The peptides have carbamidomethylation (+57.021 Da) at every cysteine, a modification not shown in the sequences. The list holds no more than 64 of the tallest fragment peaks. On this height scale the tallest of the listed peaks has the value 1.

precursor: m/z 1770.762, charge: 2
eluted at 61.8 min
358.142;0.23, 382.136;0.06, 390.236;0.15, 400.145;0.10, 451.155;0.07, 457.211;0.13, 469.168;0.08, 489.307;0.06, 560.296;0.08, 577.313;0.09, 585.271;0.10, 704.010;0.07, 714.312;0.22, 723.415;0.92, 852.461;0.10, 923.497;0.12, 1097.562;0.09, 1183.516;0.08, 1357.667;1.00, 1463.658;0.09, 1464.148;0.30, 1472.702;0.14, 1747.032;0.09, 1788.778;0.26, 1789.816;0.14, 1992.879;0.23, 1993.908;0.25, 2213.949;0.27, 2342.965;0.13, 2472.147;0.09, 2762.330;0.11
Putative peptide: (pyro)-QGSGSSQPMEVQEGYGFGSGDDPYSSAEPHVSGVK
Chance of being right: 90%
Explained intensity: 71%
Bond coverage: 12 of 34
Protein: Transcription intermediary factor 1-beta (TRIM28, Q13263)
Position in protein: 435-469
Measured neutral mass: 3539.509 Da
Stretches of unproven order: Q1-S5, S6-Q7, P8-Y15, G16-F17, G18-D21, P23-Y24, P29-H30, S32-K35
Ions assigned:
1357.667,y13
723.415,y7
1788.778,y18
1992.879,y20
358.142,internal PME
714.312,internal PMEVQE
390.236,y4
1472.702,y14
457.211,internal PMEV
923.497,y9
852.461,y8
400.145,b5
585.271,internal PMEVQ
1097.562,y11
1463.658,y28++
577.313,internal PHVSGV
469.168,b6-H2O
489.307,y5
382.136,b5-H2O

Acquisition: The sample was prepared from Homo sapiens. Sample conditions: strain: U2OS; treatment: hydroxyurea; time: 24 h; extract: His10-SUMO-2 conjugate purification (denaturing). Enzyme: trypsin. Method used for fragmentation: HCD.